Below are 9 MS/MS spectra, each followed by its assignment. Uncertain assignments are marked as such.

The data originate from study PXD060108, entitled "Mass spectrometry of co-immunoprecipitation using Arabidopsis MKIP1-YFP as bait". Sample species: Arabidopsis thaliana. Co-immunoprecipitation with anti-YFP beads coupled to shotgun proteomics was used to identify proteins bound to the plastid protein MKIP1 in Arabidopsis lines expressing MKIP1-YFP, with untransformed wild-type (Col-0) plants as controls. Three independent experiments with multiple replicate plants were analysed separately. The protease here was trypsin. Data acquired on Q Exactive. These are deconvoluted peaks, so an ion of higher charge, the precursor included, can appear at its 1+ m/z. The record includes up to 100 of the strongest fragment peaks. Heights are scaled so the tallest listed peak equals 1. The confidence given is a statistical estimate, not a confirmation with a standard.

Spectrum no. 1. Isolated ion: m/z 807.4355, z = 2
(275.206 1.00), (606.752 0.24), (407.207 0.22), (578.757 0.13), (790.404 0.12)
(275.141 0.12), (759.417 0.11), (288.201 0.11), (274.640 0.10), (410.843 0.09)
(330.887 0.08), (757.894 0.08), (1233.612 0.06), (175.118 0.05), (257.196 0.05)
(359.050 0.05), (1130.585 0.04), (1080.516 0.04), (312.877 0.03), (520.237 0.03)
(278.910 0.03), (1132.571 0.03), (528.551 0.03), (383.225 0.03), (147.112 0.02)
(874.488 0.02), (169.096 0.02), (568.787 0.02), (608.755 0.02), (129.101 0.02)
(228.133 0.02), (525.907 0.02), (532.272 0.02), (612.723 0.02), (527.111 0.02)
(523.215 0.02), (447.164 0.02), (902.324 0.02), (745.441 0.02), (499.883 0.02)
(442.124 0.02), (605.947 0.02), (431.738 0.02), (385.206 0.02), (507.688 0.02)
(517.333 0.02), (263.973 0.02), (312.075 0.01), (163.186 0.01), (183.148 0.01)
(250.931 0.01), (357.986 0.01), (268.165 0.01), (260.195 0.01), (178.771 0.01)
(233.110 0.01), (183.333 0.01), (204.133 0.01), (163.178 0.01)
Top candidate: VPALTEEEIDSVAIK
Probability: 90%
Not ruled out: nothing close
Assigned peaks: 757.894 (y14++) | 1233.612 (y11+) | 1132.571 (y10+) | 147.112 (y1+) | 874.488 (y8+) | 129.101 (y1-H2O+) | 745.441 (y7+) | 517.333 (y5+) | 268.165 (b3+) | 260.195 (y2+)

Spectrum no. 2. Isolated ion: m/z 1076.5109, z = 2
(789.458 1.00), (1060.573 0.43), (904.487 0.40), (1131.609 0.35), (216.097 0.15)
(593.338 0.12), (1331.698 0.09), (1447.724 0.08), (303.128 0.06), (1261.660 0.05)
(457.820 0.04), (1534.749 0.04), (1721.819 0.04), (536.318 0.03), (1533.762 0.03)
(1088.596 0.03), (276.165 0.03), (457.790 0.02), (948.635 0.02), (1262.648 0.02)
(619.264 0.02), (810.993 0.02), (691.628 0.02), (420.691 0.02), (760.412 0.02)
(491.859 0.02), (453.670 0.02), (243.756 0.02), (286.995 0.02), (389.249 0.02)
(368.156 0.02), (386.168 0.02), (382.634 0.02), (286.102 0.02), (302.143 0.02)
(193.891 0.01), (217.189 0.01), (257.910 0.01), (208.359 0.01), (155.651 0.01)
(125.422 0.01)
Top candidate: SQSQSTSDAEAGVDPVGFLTR
Probability: 99%
Not ruled out: nothing close
Assigned peaks: 789.458 (y7+) | 1060.573 (y10+) | 904.487 (y8+) | 1131.609 (y11+) | 216.097 (b2+) | 593.338 (y5+) | 1331.698 (y13+) | 303.128 (b3+) | 1721.819 (y17+) | 536.318 (y4+) | 1533.762 (y15+) | 276.165 (y2+) | 619.264 (b6+) | 389.249 (y3+) | 286.102 (b3-NH3+)

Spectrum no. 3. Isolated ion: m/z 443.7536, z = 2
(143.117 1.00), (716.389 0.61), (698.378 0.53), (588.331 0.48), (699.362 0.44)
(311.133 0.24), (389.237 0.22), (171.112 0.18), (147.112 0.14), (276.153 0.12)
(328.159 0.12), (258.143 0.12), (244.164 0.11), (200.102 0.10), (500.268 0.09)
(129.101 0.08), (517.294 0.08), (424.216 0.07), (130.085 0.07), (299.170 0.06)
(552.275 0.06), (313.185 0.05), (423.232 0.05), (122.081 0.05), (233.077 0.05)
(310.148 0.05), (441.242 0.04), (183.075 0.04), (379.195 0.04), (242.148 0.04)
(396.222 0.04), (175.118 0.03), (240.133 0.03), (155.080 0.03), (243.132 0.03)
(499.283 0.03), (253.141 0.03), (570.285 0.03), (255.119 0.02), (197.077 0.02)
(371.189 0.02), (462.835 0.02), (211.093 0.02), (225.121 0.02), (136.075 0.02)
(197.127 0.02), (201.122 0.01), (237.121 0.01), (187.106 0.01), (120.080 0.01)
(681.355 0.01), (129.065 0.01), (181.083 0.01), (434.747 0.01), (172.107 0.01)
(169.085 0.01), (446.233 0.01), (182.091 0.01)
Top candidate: GIQAQLEK
Probability: 99%
Not ruled out: nothing close
Assigned peaks: 143.117 (a2+) | 716.389 (y6+) | 698.378 (y6-H2O+) | 588.331 (y5+) | 699.362 (y6-NH3+) | 389.237 (y3+) | 171.112 (b2+) | 147.112 (y1+) | 276.153 (y2+) | 328.159 (internal QAQ) | 258.143 (y2-H2O+) | 200.102 (internal QA) | 500.268 (y4-NH3+) | 129.101 (y1-H2O+) | 517.294 (y4+) | 130.085 (y1-NH3+) | 299.170 (b3+) | 313.185 (internal IQA) | 441.242 (internal IQAQ) | 242.148 (internal IQ) | 243.132 (internal LE) | 499.283 (y4-H2O+) | 371.189 (internal QLE) | 225.121 (internal LE-H2O) | 434.747 (precursor-H2O++) | 172.107 (internal QA-CO)

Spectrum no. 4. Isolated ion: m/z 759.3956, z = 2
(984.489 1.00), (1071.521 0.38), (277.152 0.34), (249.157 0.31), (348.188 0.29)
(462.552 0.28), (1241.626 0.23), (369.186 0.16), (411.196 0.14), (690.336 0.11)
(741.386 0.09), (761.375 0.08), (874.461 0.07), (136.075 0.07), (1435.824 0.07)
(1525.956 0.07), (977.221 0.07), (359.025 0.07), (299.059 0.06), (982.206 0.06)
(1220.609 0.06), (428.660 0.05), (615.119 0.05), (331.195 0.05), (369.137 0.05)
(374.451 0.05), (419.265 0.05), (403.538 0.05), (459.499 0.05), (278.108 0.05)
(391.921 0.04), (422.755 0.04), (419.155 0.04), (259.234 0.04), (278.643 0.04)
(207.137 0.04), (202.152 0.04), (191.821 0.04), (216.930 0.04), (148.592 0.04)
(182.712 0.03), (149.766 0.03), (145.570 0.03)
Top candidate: YLAVSPPDTVEQAK
Probability: 90%
Not ruled out: nothing close
Assigned peaks: 984.489 (y9+) | 1071.521 (y10+) | 277.152 (b2+) | 249.157 (a2+) | 348.188 (b3+) | 1241.626 (y12+) | 136.075 (imm. Y)

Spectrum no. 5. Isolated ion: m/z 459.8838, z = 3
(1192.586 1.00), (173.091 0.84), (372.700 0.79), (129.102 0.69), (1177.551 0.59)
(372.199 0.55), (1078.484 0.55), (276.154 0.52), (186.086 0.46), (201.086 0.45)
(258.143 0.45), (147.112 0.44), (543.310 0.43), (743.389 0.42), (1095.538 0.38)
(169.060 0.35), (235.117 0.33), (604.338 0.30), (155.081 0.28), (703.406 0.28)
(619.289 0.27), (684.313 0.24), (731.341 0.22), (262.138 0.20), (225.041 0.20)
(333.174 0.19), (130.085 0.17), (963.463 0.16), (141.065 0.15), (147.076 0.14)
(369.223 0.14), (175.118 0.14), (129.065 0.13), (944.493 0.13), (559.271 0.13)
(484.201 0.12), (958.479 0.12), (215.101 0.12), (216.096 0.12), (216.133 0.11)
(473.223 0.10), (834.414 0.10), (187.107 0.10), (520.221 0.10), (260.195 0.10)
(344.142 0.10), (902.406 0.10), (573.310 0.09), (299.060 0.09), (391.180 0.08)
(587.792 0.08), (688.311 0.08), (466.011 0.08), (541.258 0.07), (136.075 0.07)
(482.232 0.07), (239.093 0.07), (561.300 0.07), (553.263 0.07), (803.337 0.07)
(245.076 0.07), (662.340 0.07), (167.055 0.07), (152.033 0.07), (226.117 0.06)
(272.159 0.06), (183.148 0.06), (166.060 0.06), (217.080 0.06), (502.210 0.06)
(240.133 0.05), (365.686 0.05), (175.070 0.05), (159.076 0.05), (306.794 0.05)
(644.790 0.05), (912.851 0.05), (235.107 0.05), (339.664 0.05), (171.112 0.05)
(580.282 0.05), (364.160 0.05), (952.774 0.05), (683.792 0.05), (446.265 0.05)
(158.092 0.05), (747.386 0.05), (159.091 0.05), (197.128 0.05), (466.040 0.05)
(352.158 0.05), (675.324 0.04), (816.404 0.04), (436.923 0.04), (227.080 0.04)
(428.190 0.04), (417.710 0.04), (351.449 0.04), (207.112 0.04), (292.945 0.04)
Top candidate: AEVDESKVEDEK
Probability: 99%
Not ruled out: nothing close
Assigned peaks: 173.091 (a2+) | 129.102 (y1-H2O+) | 1177.551 (y10+) | 1078.484 (y9+) | 276.154 (y2+) | 201.086 (b2+) | 258.143 (y2-H2O+) | 147.112 (y1+) | 619.289 (y5+) | 130.085 (y1-NH3+) | 963.463 (y8+) | 473.223 (y8-H2O++) | 834.414 (y7+) | 520.221 (y4+) | 344.142 (internal EVD) | 391.180 (y3+) | 482.232 (y8++) | 272.159 (a3+) | 502.210 (y4-H2O+) | 365.686 (y6-NH3++) | 644.790 (y11-H2O++) | 747.386 (y6+) | 816.404 (y7-H2O+) | 417.710 (y7++)

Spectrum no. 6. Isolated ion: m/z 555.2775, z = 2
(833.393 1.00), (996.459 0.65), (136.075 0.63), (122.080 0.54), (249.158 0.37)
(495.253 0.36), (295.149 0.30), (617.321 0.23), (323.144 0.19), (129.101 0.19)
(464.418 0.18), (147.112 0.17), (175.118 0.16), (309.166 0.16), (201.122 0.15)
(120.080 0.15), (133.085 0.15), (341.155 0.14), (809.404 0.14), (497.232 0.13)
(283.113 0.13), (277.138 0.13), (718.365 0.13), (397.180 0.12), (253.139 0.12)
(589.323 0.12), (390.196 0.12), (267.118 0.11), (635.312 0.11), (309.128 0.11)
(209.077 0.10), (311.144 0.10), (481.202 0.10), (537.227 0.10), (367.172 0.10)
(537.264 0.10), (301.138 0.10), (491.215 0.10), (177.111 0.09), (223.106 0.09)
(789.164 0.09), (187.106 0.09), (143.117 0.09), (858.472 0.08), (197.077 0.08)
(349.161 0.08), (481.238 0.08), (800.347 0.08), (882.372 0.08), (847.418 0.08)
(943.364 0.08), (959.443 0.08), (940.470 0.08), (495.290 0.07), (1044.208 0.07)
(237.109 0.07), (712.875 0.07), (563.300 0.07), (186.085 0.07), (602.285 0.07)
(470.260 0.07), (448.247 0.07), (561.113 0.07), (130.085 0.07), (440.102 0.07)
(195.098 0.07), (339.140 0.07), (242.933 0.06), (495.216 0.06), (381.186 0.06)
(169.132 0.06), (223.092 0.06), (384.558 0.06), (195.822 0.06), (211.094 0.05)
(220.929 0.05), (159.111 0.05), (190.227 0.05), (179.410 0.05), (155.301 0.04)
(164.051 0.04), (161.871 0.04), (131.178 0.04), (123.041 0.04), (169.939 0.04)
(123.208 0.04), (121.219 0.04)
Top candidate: IYDEDVTVR
Probability: 98%
Not ruled out: nothing close
Assigned peaks: 833.393 (y7+) | 996.459 (y8+) | 136.075 (imm. Y) | 249.158 (a2+) | 175.118 (y1+) | 718.365 (y6+) | 589.323 (y5+)

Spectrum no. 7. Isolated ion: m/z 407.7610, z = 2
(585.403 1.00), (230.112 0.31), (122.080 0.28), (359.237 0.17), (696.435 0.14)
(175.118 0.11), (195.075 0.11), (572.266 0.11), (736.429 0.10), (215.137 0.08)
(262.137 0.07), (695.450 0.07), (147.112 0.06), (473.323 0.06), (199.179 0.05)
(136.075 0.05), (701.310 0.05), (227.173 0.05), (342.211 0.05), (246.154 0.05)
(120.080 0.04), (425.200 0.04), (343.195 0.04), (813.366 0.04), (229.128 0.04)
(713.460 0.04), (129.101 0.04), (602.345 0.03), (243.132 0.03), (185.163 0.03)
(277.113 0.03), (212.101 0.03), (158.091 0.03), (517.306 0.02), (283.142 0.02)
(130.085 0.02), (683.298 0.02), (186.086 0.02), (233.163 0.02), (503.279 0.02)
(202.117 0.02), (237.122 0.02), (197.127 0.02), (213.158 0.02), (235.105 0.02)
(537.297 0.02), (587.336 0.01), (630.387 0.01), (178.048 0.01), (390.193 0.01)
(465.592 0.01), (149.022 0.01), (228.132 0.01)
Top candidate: TQIILAR
Probability: 98%
Not ruled out: nothing close
Assigned peaks: 585.403 (y5+) | 230.112 (b2+) | 359.237 (y3+) | 696.435 (y6-NH3+) | 175.118 (y1+) | 199.179 (internal II-CO) | 227.173 (internal II) | 342.211 (y3-NH3+) | 246.154 (y2+) | 343.195 (b3+) | 229.128 (y2-NH3+) | 713.460 (y6+) | 212.101 (b2-H2O+) | 158.091 (y1-NH3+) | 202.117 (a2+)

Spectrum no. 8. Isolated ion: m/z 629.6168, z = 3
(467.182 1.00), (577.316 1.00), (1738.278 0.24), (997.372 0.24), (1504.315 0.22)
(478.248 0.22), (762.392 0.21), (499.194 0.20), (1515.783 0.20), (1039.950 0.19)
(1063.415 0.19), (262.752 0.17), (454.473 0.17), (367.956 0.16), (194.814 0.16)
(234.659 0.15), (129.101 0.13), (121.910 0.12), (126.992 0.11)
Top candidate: ASESHSPDGEQNAVTETK
Probability: 60%
Not ruled out: nothing close
Assigned peaks: 577.316 (y5+) | 997.372 (b10+) | 478.248 (y4+) | 762.392 (y7+) | 499.194 (b10++) | 129.101 (y1-H2O+)

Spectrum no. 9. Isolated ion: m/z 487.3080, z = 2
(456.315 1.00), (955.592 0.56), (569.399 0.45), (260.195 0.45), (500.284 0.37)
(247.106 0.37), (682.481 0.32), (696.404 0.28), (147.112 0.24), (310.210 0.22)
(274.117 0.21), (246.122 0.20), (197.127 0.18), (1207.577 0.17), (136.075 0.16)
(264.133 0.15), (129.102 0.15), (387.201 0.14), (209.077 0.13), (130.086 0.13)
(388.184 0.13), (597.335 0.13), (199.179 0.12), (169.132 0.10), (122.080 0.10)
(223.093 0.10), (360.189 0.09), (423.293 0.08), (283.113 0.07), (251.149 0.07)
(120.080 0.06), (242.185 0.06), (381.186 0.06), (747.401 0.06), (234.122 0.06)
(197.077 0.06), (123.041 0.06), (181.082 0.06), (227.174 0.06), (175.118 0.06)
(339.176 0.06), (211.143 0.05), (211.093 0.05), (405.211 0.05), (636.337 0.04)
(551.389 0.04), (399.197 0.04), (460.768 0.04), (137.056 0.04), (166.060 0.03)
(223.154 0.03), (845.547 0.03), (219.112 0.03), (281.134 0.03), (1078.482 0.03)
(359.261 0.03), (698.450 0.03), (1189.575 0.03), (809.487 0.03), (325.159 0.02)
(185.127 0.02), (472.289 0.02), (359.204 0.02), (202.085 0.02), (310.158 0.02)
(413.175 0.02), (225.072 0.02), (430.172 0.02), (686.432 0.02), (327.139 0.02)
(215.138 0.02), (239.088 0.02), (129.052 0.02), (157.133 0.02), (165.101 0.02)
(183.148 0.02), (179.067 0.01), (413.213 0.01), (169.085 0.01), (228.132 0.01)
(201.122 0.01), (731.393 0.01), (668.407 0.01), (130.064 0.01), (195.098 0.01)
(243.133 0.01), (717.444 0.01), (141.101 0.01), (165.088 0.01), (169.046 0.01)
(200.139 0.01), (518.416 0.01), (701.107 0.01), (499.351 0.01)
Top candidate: QYILPVLK
Probability: 99%
Not ruled out: nothing close
Assigned peaks: 456.315 (y4+) | 569.399 (y5+) | 260.195 (y2+) | 500.284 (b4-H2O+) | 682.481 (y6+) | 696.404 (b6-H2O+) | 147.112 (y1+) | 310.210 (internal LPV) | 274.117 (b2-H2O+) | 197.127 (internal PV) | 136.075 (imm. Y) | 264.133 (a2+) | 129.102 (y1-H2O+) | 387.201 (b3-H2O+) | 130.086 (y1-NH3+) | 388.184 (b3-NH3+) | 597.335 (b5-H2O+) | 199.179 (internal IL-CO) | 169.132 (internal PV-CO) | 423.293 (internal ILPV) | 242.185 (y2-H2O+) | 227.174 (internal IL) | 211.143 (internal LP) | 405.211 (b3+) | 845.547 (y7+) | 359.261 (y3+) | 809.487 (b7-H2O+) | 183.148 (internal LP-CO)